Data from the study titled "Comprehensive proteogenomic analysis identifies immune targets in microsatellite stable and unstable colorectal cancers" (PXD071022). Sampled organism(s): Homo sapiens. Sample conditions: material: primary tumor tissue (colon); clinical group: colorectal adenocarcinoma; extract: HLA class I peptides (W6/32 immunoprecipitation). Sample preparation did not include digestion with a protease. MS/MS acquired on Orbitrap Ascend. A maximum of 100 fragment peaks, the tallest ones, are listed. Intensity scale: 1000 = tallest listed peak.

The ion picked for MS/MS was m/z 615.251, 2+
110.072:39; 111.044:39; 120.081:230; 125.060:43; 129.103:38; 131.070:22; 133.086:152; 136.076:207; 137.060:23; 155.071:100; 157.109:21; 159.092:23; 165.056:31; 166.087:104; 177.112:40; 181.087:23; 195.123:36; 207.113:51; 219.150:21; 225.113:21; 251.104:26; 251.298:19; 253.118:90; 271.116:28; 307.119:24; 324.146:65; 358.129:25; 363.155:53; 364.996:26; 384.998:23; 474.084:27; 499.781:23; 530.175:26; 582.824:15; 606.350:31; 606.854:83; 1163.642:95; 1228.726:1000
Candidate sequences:
1. WHDM[Oxidation]EVYSF, high
Mods: oxidation on M4 | Chemical formula: C57H72N12O17S | Calculated monoisotopic mass: 1228.4859 Da | Bonds covered: 4 of 8 | Taxon: Homo sapiens | Neutral mass: 1228.487 Da
Ion assignments:
* 166.087 = y1
* 253.118 = y2
* 324.146 = b2
* 358.129 = b5^2+
* 110.072 = imm. H
* 120.081 = imm. F
* 136.076 = imm. Y
* 159.092 = imm. W